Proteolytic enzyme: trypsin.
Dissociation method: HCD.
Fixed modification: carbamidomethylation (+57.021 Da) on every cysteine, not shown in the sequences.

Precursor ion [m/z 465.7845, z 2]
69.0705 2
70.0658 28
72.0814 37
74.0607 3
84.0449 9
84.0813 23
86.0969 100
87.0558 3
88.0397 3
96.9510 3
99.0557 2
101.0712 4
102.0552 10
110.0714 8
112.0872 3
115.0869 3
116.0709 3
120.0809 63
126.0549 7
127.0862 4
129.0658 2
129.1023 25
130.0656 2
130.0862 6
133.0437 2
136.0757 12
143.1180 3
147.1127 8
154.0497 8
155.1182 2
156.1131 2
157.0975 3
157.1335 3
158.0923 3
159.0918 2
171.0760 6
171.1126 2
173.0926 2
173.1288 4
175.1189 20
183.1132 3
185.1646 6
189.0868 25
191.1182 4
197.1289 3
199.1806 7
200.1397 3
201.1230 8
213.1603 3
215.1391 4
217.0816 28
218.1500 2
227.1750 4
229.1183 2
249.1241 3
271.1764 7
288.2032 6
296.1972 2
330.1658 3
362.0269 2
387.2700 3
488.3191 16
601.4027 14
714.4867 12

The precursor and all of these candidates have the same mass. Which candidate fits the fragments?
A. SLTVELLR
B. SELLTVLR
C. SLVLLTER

Pick B, SELLTVLR. Match counts for b and y ions: 3 for A, 8 for B and 2 for C.

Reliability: high, 99%
Assigned peaks: [(72.0814, "imm(V)"), (74.0607, "imm(T)"), (84.0449, "imm(E-H2O)"), (86.0969, "imm(L/I)"), (102.0552, "imm(E)"), (112.0872, "imm(R-NH3)"), (158.0923, "y1-NH3"), (173.1288, "int. TV-CO"), (175.1189, "y1"), (183.1132, "int. TV-H2O"), (185.1646, "int. VL-CO"), (189.0868, "a2"), (197.1289, "int. LT-H2O"), (199.1806, "int. LL-CO"), (201.1230, "int. TV"), (213.1603, "int. VL"), (215.1391, "int. LT"), (217.0816, "b2"), (227.1750, "int. LL"), (271.1764, "y2-NH3"), (288.2032, "y2"), (330.1658, "b3"), (387.2700, "y3"), (488.3191, "y4"), (601.4027, "y5"), (714.4867, "y6")]